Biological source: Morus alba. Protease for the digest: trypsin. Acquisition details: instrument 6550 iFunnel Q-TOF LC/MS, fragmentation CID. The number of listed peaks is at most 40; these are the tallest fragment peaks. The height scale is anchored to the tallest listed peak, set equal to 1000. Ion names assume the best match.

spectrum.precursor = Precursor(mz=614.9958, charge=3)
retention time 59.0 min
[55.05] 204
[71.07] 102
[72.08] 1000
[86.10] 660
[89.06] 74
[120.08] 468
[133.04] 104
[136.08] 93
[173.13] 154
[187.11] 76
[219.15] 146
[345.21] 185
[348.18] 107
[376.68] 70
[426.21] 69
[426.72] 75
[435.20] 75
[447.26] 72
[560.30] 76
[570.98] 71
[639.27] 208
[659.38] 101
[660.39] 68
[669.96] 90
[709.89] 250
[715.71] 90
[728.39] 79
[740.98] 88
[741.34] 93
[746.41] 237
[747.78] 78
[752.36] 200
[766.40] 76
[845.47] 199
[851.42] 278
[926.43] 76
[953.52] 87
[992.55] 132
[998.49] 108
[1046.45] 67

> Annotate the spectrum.
y3 +PTK at 345.21, y5 +NT at 560.30, y6 +V at 659.38, y7 +S at 746.41, y8 +V at 845.47, y9 +F at 992.55, b6 at 639.27, b7 +I at 752.36, b7²⁺ at 376.68, b8 +V at 851.42, b8²⁺ at 426.21, b9 +F at 998.49, y7-H2O at 728.39, b4-H2O at 435.20, internal VS at 187.11, imm V at 72.08, imm L/I at 86.10, imm F at 120.08

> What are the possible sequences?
{"HVSEADIVFVSVNTPTK": "very high"}

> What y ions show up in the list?
y3, y5, y6, y7, y8 and y9.

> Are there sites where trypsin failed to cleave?
Zero.

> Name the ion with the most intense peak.
The peak at m/z 72.08 is imm V: the immonium ion of valine.

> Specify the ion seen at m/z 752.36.
What appears at m/z 752.36 is b7, namely the first 7 residues (HVSEADI), charge 1+.